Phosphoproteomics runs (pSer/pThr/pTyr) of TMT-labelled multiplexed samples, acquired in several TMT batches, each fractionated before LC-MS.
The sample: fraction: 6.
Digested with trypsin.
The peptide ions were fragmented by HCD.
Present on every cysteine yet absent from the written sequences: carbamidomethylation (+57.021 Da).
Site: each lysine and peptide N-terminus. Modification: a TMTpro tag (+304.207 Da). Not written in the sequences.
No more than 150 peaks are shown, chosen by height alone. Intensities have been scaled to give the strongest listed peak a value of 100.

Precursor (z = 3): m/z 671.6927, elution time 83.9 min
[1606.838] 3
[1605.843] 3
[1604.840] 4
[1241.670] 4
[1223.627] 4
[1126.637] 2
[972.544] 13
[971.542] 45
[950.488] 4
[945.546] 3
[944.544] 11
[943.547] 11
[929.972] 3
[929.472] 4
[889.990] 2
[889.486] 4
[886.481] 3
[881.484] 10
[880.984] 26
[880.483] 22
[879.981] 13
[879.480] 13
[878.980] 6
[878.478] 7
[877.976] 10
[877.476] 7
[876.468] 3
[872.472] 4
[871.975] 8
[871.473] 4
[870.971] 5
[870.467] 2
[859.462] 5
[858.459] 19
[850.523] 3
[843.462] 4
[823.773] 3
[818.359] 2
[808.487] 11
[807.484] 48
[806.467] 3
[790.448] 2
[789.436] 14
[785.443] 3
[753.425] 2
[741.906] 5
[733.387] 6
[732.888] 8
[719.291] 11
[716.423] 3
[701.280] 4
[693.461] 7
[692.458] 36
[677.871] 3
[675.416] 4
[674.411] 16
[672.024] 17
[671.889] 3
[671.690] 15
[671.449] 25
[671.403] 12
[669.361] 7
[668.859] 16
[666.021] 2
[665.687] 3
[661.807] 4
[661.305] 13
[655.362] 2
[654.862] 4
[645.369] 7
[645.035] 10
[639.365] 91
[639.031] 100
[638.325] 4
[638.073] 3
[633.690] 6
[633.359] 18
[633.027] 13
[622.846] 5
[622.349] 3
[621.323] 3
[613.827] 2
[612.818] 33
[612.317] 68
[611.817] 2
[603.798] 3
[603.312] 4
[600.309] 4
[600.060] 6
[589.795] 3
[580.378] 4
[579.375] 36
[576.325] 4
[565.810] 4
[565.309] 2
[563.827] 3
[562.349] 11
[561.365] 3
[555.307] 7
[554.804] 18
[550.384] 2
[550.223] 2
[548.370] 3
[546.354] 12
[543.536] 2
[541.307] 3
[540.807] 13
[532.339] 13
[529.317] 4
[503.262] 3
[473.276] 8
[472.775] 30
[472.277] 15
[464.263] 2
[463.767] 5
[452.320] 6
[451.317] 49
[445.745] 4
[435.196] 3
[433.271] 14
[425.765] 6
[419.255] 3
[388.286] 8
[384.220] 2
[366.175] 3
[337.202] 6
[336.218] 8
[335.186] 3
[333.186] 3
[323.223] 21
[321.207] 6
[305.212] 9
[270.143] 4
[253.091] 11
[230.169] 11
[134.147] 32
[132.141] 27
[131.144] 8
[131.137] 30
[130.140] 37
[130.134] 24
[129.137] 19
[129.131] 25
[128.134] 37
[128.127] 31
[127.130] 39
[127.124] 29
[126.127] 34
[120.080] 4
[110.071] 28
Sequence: QLQDS(ph)LHDLQK (confidence 0.99)
Modifications: phosphorylation on S5; Precursor error: -1.3 ppm; Bonds covered: 10 of 10; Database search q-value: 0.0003; Measured neutral mass: 2012.056 Da
Ion assignments:
imm H 110.071
reporter ion 126.127
reporter ion 127.124
reporter ion 127.130
reporter ion 128.127
reporter ion 128.134
reporter ion 129.131
reporter ion 129.137
reporter ion 130.134
reporter ion 130.140
reporter ion 131.137
reporter ion 131.144
reporter ion 132.141
reporter ion 134.147
int. HD 253.091
intact tag 305.212
int. LHD 366.175
b1 433.271
y1 451.317
y1 13C 452.320
y5-18^2 463.767
y5^2 472.775
y5^2 13C 473.276
y6^2 529.317
b2 546.354
b7-98^2 554.804
b7-98^2 13C 555.307
y2-18 561.365
y2-17 562.349
y7-98^2 563.827
y2 579.375
y2 13C 580.378
b7^2 603.798
b8-98^2 612.317
b8-98^2 13C 612.818
p-98^3 639.031
p-98^3 13C 639.365
b8^2 661.305
b8^2 13C 661.807
p-18^3 665.687
p-18^3 13C 666.021
b9-98^2 668.859
b9-98^2 13C 669.361
p^3 671.690
p^3 13C 672.024
b3 674.411
b3 13C 675.416
y3 692.458
y3 13C 693.461
b10-98^2 732.888
b10-98^2 13C 733.387
y10-98^2 741.906
b4 789.436
y4 807.484
y4 13C 808.487
b5-98 858.459
b5-98 13C 859.462
y5 944.544
y5 13C 945.546
b6-98 971.542
b6-98 13C 972.544
y7-98 1126.637
b8-98 1223.627
y8-98 1241.670